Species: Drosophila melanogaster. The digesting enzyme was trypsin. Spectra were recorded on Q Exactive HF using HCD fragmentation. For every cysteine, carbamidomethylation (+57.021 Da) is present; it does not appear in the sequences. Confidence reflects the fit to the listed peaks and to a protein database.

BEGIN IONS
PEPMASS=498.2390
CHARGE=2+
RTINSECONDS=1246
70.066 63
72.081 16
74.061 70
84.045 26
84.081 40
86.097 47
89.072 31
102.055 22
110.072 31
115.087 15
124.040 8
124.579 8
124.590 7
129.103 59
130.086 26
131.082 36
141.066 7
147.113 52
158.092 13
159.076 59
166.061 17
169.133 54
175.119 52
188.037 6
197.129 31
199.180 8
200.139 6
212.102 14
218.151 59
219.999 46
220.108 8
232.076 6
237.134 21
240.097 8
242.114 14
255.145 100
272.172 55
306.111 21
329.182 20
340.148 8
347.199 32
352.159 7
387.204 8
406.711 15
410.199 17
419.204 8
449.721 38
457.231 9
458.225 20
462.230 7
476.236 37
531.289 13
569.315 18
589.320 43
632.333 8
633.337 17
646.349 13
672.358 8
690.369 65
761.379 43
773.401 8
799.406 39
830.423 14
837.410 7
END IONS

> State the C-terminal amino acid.
Lysine, K.

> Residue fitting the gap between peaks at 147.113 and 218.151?
The residue mass of alanine (A) is 71.037, which matches the gap of 71.038.

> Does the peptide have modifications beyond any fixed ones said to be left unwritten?
Yes. On the peptide: oxidation on M3.

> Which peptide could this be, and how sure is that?
TGM[Oxidation]TLEEAK (very strong)

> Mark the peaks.
74.061 (a1), 84.045 (Imm-E-H2O), 84.081 (Imm-K-NH3), 86.097 (Imm-L/I), 102.055 (Imm-E), 129.103 (y1-H2O), 130.086 (y1-NH3), 131.082 (a2), 141.066 (b2-H2O), 147.113 (y1), 159.076 (b2), 200.139 (y2-H2O), 218.151 (y2), 242.114 (b3-CH4SO), 306.111 (b3), 329.182 (y3-H2O), 387.204 (y7-CH4SO++), 410.199 (y7-H2O++), 419.204 (y7++), 458.225 (y4-H2O), 476.236 (y4), 589.320 (y5), 672.358 (y6-H2O), 690.369 (y6), 773.401 (y7-CH4SO), 830.423 (y8-CH4SO), 837.410 (y7)

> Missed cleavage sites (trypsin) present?
No missed cleavages.

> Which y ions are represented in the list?
y1, y2, y4, y5, y6 and y7.